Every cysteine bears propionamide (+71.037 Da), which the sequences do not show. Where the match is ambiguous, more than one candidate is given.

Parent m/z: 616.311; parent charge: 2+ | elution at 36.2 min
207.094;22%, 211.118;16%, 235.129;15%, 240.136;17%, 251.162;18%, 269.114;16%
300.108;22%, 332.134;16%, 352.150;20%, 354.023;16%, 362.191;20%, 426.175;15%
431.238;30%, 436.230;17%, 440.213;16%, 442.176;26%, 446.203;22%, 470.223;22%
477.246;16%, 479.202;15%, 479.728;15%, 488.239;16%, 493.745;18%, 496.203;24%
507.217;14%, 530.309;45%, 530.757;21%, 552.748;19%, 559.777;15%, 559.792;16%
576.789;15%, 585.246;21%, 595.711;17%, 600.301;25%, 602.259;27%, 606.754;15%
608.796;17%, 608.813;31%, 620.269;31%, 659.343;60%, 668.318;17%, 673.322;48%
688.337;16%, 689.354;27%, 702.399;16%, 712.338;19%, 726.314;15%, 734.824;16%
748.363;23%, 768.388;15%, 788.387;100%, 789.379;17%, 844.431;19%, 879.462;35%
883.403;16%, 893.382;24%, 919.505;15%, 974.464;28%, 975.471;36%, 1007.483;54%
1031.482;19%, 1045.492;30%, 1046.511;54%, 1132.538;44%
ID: VSAWEEVQQR (almost certain)
Modifications: none
Molecular formula: C53H82N16O18
Explained intensity: 23%
Bond coverage: 7 of 9
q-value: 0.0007
From protein: Brefeldin A-inhibited guanine nucleotide-exchange protein 1 (ARFGEF1, Q9Y6D6)
Residues: 1744-1753
Neutral mass: 1230.607 Da
Peaks accounted for: 431.238 -> y3 | 530.309 -> y4 | 659.343 -> y5 | 788.387 -> y6 | 974.464 -> y7 | 1045.492 -> y8 | 1132.538 -> y9 | 240.136 -> b3-18

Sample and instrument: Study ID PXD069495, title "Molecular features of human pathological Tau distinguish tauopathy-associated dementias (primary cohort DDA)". The analysed material came from Homo sapiens. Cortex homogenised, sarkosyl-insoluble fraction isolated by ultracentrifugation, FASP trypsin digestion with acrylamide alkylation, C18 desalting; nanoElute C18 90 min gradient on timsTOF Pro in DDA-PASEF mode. Recorded for this sample: material: cerebral cortex; clinical group: Alzheimer disease; extract: sarkosyl-insoluble fraction. Enzyme: trypsin. The peptides were measured on timsTOF Pro.